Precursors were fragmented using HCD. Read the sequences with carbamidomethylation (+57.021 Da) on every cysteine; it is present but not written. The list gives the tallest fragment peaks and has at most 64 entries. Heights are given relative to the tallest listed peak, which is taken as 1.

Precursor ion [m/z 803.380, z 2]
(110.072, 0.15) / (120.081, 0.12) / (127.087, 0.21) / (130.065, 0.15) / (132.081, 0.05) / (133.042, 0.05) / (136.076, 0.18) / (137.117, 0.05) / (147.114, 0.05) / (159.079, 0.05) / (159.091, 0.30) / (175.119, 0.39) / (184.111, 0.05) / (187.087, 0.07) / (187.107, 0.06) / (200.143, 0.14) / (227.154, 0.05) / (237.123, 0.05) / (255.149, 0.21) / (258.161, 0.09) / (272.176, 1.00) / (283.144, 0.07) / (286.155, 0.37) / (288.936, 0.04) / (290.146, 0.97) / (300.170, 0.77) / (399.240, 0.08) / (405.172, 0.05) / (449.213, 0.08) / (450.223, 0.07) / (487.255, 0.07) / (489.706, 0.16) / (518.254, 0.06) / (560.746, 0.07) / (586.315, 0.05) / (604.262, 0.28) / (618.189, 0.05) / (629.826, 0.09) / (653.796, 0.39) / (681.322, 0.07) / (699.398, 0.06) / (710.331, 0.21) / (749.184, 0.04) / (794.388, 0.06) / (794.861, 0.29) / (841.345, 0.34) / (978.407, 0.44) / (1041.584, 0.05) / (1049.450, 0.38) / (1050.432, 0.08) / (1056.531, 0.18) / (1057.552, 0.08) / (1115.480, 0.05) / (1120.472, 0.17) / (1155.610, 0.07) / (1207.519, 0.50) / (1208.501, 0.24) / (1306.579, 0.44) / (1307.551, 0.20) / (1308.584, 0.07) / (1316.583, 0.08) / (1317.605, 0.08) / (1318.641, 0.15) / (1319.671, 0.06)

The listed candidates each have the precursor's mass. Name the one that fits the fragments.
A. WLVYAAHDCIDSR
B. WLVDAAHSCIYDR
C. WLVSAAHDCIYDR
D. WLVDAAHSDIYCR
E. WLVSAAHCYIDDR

E
How many b and y ions does each candidate match? 8 for A, 9 for B, 15 for C, 8 for D and 18 for E.

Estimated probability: 0.99
Fragment annotation: 175.119 = y1; 290.146 = y2; 405.172 = y3; 518.254 = y4; 681.322 = y5; 841.345 = y6; 978.407 = y7; 489.706 = y7²⁺; 1049.450 = y8; 1120.472 = y9; 560.746 = y9²⁺; 1207.519 = y10; 604.262 = y10²⁺; 1306.579 = y11; 653.796 = y11²⁺; 710.331 = y12²⁺; 300.170 = b2; 399.240 = b3; 272.176 = a2; 794.861 = parent-NH3²⁺; 187.107 = int. VS; 110.072 = immonium H; 133.042 = immonium C(cam); 136.076 = immonium Y; 159.091 = immonium W